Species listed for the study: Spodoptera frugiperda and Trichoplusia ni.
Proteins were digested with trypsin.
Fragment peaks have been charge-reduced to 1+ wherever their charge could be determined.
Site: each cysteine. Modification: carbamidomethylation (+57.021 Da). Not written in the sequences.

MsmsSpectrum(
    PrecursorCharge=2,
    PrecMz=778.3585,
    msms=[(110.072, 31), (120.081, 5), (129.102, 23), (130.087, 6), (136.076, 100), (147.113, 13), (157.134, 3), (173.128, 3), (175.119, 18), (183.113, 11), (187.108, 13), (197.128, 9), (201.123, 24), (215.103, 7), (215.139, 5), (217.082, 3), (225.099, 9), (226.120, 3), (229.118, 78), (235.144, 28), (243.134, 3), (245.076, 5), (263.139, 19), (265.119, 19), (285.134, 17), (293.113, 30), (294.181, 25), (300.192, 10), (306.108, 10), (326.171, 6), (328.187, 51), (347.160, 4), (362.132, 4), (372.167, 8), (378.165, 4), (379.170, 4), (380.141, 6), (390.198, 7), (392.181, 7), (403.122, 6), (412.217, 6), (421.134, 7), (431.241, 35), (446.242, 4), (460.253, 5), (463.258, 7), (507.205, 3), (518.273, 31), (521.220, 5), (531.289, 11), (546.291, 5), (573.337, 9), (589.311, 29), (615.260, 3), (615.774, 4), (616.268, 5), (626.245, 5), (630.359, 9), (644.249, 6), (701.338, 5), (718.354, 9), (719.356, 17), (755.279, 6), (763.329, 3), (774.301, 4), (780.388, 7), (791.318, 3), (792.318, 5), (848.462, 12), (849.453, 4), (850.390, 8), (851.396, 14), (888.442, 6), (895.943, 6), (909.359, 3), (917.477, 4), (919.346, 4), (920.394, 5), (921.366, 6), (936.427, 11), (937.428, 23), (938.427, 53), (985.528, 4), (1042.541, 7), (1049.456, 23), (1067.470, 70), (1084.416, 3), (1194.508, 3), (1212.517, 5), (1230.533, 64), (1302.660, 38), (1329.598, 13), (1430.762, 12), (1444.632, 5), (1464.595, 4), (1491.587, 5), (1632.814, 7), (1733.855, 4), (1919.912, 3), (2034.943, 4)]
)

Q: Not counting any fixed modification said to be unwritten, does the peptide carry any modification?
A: None.

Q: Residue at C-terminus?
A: K, that is, lysine.

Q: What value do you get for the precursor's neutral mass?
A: Neutral mass = 2 × (m/z − 1.00728) = 1554.702 Da.

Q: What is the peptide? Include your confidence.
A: LDVYESMEASHFK, probability 99%

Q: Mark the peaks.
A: 147.113 y1+, 294.181 y2+, 431.241 y3+, 518.273 y4+, 589.311 y5+, 718.354 y6+, 936.427 y8+, 229.118 b2+, 328.187 b3+, 129.102 y1-H2O+, 130.087 y1-NH3+, 201.123 a2+, 300.192 a3+, 372.167 int(SHF), 378.165 int(DVY), 392.181 int(VYE), 110.072 immonium H, 120.081 immonium F, 136.076 immonium Y